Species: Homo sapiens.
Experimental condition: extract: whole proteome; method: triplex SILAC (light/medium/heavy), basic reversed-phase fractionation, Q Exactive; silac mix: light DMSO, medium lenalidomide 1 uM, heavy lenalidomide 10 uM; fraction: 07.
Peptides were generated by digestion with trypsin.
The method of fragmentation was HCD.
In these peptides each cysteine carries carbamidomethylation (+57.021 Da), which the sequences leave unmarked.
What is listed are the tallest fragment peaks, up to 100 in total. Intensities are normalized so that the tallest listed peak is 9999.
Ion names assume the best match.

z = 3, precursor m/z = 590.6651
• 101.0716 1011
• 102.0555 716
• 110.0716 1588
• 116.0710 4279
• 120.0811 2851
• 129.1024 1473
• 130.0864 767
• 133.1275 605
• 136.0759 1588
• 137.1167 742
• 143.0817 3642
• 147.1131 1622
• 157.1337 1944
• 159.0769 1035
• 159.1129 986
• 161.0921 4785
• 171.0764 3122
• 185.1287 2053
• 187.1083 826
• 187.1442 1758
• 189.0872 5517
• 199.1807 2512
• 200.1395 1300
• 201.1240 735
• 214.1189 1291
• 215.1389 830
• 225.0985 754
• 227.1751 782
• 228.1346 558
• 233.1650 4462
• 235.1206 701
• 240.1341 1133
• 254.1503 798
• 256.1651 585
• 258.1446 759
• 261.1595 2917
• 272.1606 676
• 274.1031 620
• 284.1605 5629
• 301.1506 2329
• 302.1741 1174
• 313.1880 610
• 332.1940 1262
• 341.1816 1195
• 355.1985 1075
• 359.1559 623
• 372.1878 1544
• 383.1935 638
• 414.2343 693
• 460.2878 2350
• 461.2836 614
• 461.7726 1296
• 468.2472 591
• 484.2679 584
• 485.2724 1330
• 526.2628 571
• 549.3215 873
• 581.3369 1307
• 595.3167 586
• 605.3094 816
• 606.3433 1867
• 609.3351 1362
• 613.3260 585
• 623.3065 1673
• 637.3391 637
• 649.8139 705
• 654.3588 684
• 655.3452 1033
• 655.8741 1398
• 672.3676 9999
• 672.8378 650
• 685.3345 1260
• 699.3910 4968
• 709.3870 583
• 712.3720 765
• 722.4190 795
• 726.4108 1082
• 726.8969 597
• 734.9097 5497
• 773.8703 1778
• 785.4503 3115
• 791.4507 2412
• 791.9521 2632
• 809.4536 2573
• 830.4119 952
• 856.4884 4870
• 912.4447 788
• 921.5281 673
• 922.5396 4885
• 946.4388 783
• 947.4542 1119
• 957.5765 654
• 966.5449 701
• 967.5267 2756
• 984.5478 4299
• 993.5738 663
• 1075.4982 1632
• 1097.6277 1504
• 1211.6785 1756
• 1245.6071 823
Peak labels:
* 147.11 = y1 +K
* 332.19 = y3 +GQ
* 460.29 = y4 +K
* 672.37 = y6 +PD
* 785.45 = y7 +L
* 856.49 = y8 +A
* 984.55 = y9 +Q
* 1097.63 = y10 +I
* 549.32 = y10^2+
* 1211.68 = y11 +N
* 606.34 = y11^2+
* 655.87 = y12^2+ +V
* 699.39 = y13^2+ +S
* 734.91 = y14^2+ +A
* 791.45 = y15^2+ +L
* 189.09 = b2 +ST
* 302.17 = b3 +L
* 129.10 = y1-H2O
* 130.09 = y1-NH3
* 258.14 = y2-NH3
* 654.36 = y6-H2O
* 966.54 = y9-H2O
* 484.27 = y9-NH3^2+
* 171.08 = b2-H2O
* 284.16 = b3-H2O
* 355.20 = b4-H2O
* 655.35 = b7-H2O
* 967.53 = b10-H2O
* 161.09 = a2
* 157.13 = internal LA-CO
* 159.08 = internal AS
* 159.11 = internal SV-CO
* 185.13 = internal LA
* 187.11 = internal SV
* 187.14 = internal TL-CO
* 200.14 = internal NI-CO
* 214.12 = internal VN
* 215.14 = internal TL
* 228.13 = internal NI
* 254.15 = internal LAS-H2O
* 272.16 = internal LAS
* 301.15 = internal SVN
* 313.19 = internal IQA
* 341.18 = internal PDK
* 372.19 = internal ASVN
* 414.23 = internal SVNI
* 526.26 = internal PDKGQ
* 101.07 = Imm-Q
* 791.95 = y15^2+ isotope
Top candidate: STLASVNIQALPDKGQK
P(correct): 99%
Next best: none close
Modified residues: none; Calculated mass: 1768.9683 Da; Mass error: +2.9 ppm; Bond coverage: 13 of 16; Order not shown by the fragments: S1-T2, P12-D13, G15-Q16